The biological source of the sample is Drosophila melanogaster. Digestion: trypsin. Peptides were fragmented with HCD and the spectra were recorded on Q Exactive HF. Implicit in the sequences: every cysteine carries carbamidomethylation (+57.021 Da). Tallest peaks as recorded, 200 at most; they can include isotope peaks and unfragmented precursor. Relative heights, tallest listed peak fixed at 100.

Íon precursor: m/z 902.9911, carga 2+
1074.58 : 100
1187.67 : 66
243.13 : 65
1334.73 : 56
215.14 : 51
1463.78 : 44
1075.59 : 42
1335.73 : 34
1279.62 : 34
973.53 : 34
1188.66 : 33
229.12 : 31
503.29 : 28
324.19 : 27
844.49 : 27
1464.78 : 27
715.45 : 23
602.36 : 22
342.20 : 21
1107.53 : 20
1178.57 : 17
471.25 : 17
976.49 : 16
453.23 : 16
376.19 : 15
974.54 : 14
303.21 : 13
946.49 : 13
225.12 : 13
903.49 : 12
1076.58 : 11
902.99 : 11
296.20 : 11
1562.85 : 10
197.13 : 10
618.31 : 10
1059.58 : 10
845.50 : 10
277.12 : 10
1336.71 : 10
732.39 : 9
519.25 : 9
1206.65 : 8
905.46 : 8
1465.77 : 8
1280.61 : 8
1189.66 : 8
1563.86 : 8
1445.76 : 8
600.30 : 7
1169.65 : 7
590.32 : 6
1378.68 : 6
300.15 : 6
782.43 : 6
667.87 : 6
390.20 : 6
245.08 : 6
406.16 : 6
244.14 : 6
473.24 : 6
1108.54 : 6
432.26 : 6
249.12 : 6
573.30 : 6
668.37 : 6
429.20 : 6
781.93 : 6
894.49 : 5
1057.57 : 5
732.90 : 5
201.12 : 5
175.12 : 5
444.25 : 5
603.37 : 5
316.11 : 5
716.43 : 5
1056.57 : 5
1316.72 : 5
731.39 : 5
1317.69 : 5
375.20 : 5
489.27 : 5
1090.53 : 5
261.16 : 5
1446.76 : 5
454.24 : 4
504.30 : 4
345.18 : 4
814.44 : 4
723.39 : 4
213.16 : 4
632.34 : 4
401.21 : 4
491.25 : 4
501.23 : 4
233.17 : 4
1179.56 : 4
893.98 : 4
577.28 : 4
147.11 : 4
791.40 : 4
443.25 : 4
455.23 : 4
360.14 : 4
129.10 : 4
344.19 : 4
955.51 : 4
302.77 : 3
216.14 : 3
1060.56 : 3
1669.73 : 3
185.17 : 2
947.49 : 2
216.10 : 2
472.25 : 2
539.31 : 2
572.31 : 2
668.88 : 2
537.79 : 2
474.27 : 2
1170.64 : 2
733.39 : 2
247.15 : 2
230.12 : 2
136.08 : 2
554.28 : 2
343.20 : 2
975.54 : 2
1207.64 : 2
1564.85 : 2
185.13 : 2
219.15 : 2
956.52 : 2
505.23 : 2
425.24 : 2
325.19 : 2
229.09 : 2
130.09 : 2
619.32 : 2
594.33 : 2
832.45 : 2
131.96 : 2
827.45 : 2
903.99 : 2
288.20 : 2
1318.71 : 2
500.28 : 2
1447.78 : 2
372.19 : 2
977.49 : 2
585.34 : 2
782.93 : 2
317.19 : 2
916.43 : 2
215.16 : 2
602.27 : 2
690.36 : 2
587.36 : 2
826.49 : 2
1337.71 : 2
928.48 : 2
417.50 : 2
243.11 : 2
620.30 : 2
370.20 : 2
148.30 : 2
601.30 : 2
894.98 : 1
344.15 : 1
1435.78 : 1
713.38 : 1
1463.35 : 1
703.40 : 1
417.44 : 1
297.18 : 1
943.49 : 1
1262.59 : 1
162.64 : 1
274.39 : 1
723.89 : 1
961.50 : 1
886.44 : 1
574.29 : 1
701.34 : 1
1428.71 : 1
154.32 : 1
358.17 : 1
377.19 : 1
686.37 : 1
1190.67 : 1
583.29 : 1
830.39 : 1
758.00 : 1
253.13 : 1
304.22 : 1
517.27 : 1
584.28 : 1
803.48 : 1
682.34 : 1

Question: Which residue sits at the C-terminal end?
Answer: That is lysine (K).

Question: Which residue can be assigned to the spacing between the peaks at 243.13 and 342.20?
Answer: The observed gap, 99.07, agrees with the residue mass of valine (V), 99.07.

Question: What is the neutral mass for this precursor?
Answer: From (m/z − 1.00728) × 2 we get 1803.968 Da.

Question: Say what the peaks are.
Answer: y1 +K = 147.11, y2 +R = 303.21, y3 +E = 432.26, y4 +A = 503.29, y5 +V = 602.36, y6 +I = 715.45, y7 +E = 844.49, y8 +E = 973.53, y9 +T = 1074.58, y9^2 = 537.79, y10 +L = 1187.67, y10^2 = 594.33, y11 +F = 1334.73, y11^2 = 667.87, y12 +E = 1463.78, y12^2 = 732.39, y13 +V = 1562.85, y13^2 = 781.93, b2 +EL = 243.13, b3 +V = 342.20, b4 +E = 471.25, b5 +F = 618.31, b6 +L = 731.39, b7 +T = 832.45, b8 +E = 961.50, b9 +E = 1090.53, y1-H2O = 129.10, y1-NH3 = 130.09, y5-NH3 = 585.34, y7-H2O = 826.49, y7-NH3 = 827.45, y8-H2O = 955.51, y9-H2O = 1056.57, y10-H2O = 1169.65, y11-H2O = 1316.72, y12-H2O = 1445.76, y12-H2O^2 = 723.39, b2-H2O = 225.12, b3-H2O = 324.19, b4-H2O = 453.23, b5-H2O = 600.30, b6-H2O = 713.38, b7-H2O = 814.44, b8-H2O = 943.49, a2 = 215.14, a4 = 443.25, a5 = 590.32, a6 = 703.40, p-H2O^2 = 893.98, p-NH3^2 = 894.49, p^2 = 902.99, int(LV-CO) = 185.17, int(VE-CO) = 201.12, int(LV) = 213.16, int(VE) = 229.12, int(FL-CO) = 233.17, int(EF-CO) = 249.12, int(FL) = 261.16, int(EF) = 277.12, int(VAE) = 300.15, int(TEE) = 360.14, int(VEF) = 376.19, int(EFL) = 390.20, int(LVEF) = 489.27, int(EFLT) = 491.25, a2 isotope = 216.14, int(VE) isotope = 230.12, b2 isotope = 244.14, y2 isotope = 304.22, b3-H2O isotope = 325.19, b3 isotope = 343.20, int(VEF) isotope = 377.19, b4-H2O isotope = 454.24, b4 isotope = 472.25, y4 isotope = 504.30, b5-H2O isotope = 601.30, y5 isotope = 603.37, b5 isotope = 619.32, y11^2 isotope = 668.37, y11^2 2nd isotope = 668.88, y12-H2O^2 isotope = 723.89, y12^2 isotope = 732.90, y13^2 isotope = 782.43, y13^2 2nd isotope = 782.93, y7 isotope = 845.50, p-NH3^2 isotope = 894.98, p^2 isotope = 903.49, p^2 2nd isotope = 903.99, y8-H2O isotope = 956.52, y8 isotope = 974.54, y8 2nd isotope = 975.54, y9-H2O isotope = 1057.57, y9 isotope = 1075.59, y9 2nd isotope = 1076.58, y10 isotope = 1188.66, y10 2nd isotope = 1189.66, y11 isotope = 1335.73, y12-H2O isotope = 1446.76, y12 isotope = 1464.78, y12 2nd isotope = 1465.77, y13 isotope = 1563.86

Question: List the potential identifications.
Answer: {"ELVEFLTEEIVAERK": "99%"}

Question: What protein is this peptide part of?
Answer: CG6459 protein (CG6459, A0APE4), residues 72 to 86; the same sequence is also encoded elsewhere (other genes: 1).

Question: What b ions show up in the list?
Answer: b2, b3, b4, b5, b6, b7, b8 and b9.